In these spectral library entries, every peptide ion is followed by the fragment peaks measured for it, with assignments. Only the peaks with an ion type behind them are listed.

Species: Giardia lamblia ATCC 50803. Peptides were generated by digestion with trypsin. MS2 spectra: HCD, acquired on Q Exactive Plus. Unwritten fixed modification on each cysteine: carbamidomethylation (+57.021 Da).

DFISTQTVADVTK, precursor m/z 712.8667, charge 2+
- Masse 1162.63 Int. 8 "y11+"
- Masse 1049.55 Int. 55 "y10+"
- Masse 1032.53 Int. 4 "y10-NH3+"
- Masse 1031.54 Int. 6 "y10-H2O+"
- Masse 962.52 Int. 19 "y9+"
- Masse 861.47 Int. 12 "y8+"
- Masse 844.45 Int. 9 "y8-NH3+"
- Masse 843.46 Int. 3 "y8-H2O+"
- Masse 733.41 Int. 25 "y7+"
- Masse 632.36 Int. 12 "y6+"
- Masse 546.26 Int. 2 "b5-H2O+"
- Masse 533.29 Int. 19 "y5+"
- Masse 472.76 Int. 8 "y9-H2O++"
- Masse 462.26 Int. 12 "y4+"
- Masse 445.21 Int. 5 "b4-H2O+"
- Masse 422.23 Int. 2 "y8-H2O++"
- Masse 418.19 Int. 3 "internal STQT"
- Masse 387.19 Int. 3 "internal TVAD"
- Masse 376.19 Int. 16 "b3+"
- Masse 348.19 Int. 4 "a3+"
- Masse 347.23 Int. 10 "y3+"
- Masse 286.14 Int. 2 "internal VAD"
- Masse 263.10 Int. 100 "b2+"
- Masse 248.16 Int. 12 "y2+"
- Masse 235.11 Int. 90 "a2+"
- Masse 230.11 Int. 5 "internal TQ"
- Masse 212.10 Int. 3 "internal TQ-H2O"
- Masse 201.12 Int. 14 "internal IS"
- Masse 189.09 Int. 2 "internal ST"
- Masse 187.07 Int. 3 "internal AD"
- Masse 183.11 Int. 2 "internal IS-H2O"
- Masse 173.13 Int. 7 "internal IS-CO"
- Masse 159.08 Int. 2 "internal AD-CO"
- Masse 147.11 Int. 9 "y1+"
- Masse 130.09 Int. 4 "y1-NH3+"
- Masse 129.10 Int. 9 "y1-H2O+"
- Masse 120.08 Int. 34 "F immonium"
- Masse 101.07 Int. 4 "Q immonium"
Probability correct: 99%

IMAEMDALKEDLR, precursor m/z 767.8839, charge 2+
- Masse 1290.64 Int. 37 "y11+"
- Masse 1247.56 Int. 16 "b11+"
- Masse 1219.60 Int. 16 "y10+"
- Masse 1090.56 Int. 24 "y9+"
- Masse 959.52 Int. 27 "y8+"
- Masse 844.49 Int. 21 "y7+"
- Masse 773.45 Int. 13 "y6+"
- Masse 762.31 Int. 3 "b7+"
- Masse 711.34 Int. 19 "y12++"
- Masse 660.37 Int. 18 "y5+"
- Masse 645.82 Int. 26 "y11++"
- Masse 610.30 Int. 7 "y10++"
- Masse 601.30 Int. 4 "y10-H2O++"
- Masse 545.78 Int. 6 "y9++"
- Masse 532.27 Int. 8 "y4+"
- Masse 445.21 Int. 10 "b4+"
- Masse 417.22 Int. 4 "a4+"
- Masse 403.23 Int. 6 "y3+"
- Masse 332.13 Int. 12 "internal MAE"
- Masse 316.17 Int. 14 "b3+"
- Masse 288.20 Int. 100 "y2+"
- Masse 271.17 Int. 6 "y2-NH3+"
- Masse 245.13 Int. 39 "b2+"
- Masse 229.12 Int. 3 "internal DL"
- Masse 217.14 Int. 59 "a2+"
- Masse 203.08 Int. 5 "internal MA"
- Masse 201.12 Int. 10 "internal DL-CO"
- Masse 201.09 Int. 12 "internal AE"
- Masse 175.12 Int. 19 "y1+"
- Masse 173.09 Int. 4 "internal AE-CO"
Probability correct: 99%